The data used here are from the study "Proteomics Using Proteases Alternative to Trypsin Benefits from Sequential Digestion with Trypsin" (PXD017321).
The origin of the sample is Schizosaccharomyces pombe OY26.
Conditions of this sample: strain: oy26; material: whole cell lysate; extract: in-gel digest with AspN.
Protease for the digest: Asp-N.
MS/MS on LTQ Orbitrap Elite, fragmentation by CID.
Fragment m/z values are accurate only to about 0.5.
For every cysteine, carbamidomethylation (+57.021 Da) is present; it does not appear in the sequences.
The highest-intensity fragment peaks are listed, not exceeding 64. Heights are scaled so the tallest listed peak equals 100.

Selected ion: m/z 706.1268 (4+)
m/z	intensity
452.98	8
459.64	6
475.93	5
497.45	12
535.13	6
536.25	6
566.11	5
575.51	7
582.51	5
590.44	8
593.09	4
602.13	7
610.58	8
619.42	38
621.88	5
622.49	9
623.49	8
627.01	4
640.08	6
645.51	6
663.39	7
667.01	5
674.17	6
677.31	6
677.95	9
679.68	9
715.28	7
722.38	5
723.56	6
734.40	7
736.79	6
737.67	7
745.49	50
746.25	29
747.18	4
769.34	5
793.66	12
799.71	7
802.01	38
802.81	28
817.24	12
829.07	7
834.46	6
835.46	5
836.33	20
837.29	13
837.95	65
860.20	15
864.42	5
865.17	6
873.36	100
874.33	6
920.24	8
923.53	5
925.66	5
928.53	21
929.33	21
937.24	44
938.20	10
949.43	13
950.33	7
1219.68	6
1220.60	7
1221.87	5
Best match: DEKYGQDIQAAINPVAGKTVTPKQLH - 0.99
Elemental formula: C124H201N35O40
Monoisotopic mass: 2820.4770 Da
Explained intensity: 53%
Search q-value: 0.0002
Source protein: Oxalate--CoA ligase (pcs60, O74976)
Species: Schizosaccharomyces pombe
Precursor neutral mass: 2820.478 Da
Order not shown by the fragments: D1-E2, G5-D7, N13-K18, T19-V20, P22-H26
Interpreted peaks:
| m/z | ion |
|---|---|
| 622.49 | y5 |
| 723.56 | y6 |
| 923.53 | y8 |
| 745.49 | y14^2 |
| 497.45 | y14^3 |
| 802.01 | y15^2 |
| 837.95 | y16^2 |
| 873.36 | y17^2 |
| 937.24 | y18^2 |
| 817.24 | y23^3 |
| 860.20 | y24^3 |
| 536.25 | b4 |
| 836.33 | b7 |
| 949.43 | b8 |
| 1219.68 | b11 |
| 610.58 | b11^2 |
| 679.68 | y13-H2O^2 |
| 837.29 | b7 M+1 |
| 950.33 | b8 M+1 |